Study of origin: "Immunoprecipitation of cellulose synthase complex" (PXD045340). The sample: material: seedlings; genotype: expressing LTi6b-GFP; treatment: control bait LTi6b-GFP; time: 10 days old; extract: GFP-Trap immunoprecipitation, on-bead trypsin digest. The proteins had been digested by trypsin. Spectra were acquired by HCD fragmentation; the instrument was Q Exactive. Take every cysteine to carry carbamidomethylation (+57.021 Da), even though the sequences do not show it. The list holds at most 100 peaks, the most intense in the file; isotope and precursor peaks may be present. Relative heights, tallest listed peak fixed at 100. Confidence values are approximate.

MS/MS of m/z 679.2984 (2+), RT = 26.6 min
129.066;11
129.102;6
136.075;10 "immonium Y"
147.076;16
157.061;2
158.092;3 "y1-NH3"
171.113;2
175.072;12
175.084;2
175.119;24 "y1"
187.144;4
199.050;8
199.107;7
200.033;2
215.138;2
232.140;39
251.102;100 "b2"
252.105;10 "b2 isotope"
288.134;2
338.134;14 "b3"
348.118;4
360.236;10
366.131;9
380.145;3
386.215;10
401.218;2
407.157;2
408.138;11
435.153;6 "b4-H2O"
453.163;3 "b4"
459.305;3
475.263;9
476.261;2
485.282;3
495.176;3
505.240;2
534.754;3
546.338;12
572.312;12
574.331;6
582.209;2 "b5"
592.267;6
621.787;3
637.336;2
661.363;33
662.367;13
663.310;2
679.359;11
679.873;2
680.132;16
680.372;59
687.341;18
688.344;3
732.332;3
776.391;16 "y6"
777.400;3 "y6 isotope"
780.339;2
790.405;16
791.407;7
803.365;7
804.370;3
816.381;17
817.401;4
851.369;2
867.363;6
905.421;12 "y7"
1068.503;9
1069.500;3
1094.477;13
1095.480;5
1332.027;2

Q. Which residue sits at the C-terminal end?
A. Arginine (R).

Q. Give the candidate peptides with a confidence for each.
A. YSSDEEQKESR (probable)

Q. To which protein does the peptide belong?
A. G patch domain-containing protein TGH (TGH, Q8GXN9), residues 912 to 922 (other genes whose proteins hold it: 4).

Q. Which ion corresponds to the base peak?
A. Identity of m/z 251.102: b2 - the first 2 residues (YS), charge 1+.

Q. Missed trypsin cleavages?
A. It contains 1, located after K8.